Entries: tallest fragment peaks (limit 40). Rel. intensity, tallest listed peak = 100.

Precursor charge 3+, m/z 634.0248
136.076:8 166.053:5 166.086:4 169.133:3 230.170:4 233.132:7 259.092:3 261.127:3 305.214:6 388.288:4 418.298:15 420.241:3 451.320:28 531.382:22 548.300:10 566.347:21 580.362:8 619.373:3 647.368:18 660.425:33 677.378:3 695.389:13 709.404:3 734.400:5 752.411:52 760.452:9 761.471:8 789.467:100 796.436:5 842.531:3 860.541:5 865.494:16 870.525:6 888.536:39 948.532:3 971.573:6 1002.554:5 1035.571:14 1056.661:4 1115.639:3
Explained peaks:
y1: 451.320
y2: 566.347
y3: 695.389
y4: 752.411
y5: 865.494
b1: 418.298
b2: 531.382
b3: 660.425
b4: 789.467
b5: 888.536
b6: 1035.571
y3-18: 677.378
y4-18: 734.400
y6-64: 948.532
b5-18: 870.525
b6-64: 971.573
a4: 761.471
a5: 860.541
int. M(ox)I-28: 233.132
int. EE: 259.092
int. M(ox)I: 261.127
cleaved tag: 305.214
Candidate: (tmtpro)-LIEEVM(ox)IGEDK(tmtpro) (high)
Elemental formula: C71[13C]14H144N14[15N]4O27S | Monoisotopic mass: 1899.0520 Da | Error: +0.3 ppm | Share of listed intensity explained: 80% | Bond coverage: 10 of 10 | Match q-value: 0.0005 | Protein: T-complex protein 1 subunit beta (Cct2, Q5XIM9) | Protein positions: 348-358 | Organism: Rattus norvegicus | Order not shown by the fragments: none

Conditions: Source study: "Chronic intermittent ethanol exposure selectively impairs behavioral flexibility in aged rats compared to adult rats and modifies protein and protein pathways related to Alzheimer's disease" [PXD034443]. The sample was prepared from Rattus norvegicus. Experimental condition: material: hippocampus; time: young adult (8 weeks old at start); tmt mix: ethanol gavage and water gavage rats; fraction: 20. Peptides were produced with trypsin as the protease. These spectra were measured on Q Exactive HF.